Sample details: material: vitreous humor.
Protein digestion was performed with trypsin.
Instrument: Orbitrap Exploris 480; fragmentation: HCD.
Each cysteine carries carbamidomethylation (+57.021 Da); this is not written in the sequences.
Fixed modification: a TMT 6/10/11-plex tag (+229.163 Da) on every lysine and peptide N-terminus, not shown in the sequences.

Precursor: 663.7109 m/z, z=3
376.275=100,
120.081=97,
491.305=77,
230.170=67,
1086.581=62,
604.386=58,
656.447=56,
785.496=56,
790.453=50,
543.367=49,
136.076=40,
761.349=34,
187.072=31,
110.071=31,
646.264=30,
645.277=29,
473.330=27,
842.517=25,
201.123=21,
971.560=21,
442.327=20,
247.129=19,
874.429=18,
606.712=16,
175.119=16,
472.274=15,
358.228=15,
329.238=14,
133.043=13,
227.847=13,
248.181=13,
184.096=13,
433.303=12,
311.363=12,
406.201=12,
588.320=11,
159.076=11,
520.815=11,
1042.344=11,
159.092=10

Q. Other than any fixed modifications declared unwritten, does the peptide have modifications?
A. No, nothing to report.

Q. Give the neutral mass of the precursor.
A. Mass (neutral) 1988.111 Da, computed as (m/z − 1.00728) × 3.

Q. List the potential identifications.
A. VLTLEGEDLGELDK (very strong, 99%)

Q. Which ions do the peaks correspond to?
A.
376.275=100 y1,
120.081=97 ?,
491.305=77 y2,
230.170=67 cleaved tag,
1086.581=62 b8,
604.386=58 y3,
656.447=56 b4,
785.496=56 b5,
790.453=50 y5,
543.367=49 b3,
136.076=40 ?,
761.349=34 ?,
187.072=31 int. EG,
110.071=31 ?,
646.264=30 ?,
645.277=29 ?,
473.330=27 ?,
842.517=25 b6,
201.123=21 ?,
971.560=21 b7,
442.327=20 b2,
247.129=19 ?,
874.429=18 ?,
606.712=16 ?,
175.119=16 ?,
472.274=15 ?,
358.228=15 ?,
329.238=14 b1,
133.043=13 ?,
227.847=13 ?,
248.181=13 ?,
184.096=13 ?,
433.303=12 ?,
311.363=12 ?,
406.201=12 ?,
588.320=11 ?,
159.076=11 int. EG-CO,
520.815=11 ?,
1042.344=11 ?,
159.092=10 ?

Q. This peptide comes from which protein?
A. Calsyntenin-1 (CLSTN1, O94985), residues 587 to 600.

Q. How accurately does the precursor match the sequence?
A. Computed m/z 663.7101, giving +1.3 ppm error.

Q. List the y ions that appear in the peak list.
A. y1, y2, y3 and y5.

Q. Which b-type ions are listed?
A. b1, b2, b3, b4, b5, b6, b7 and b8.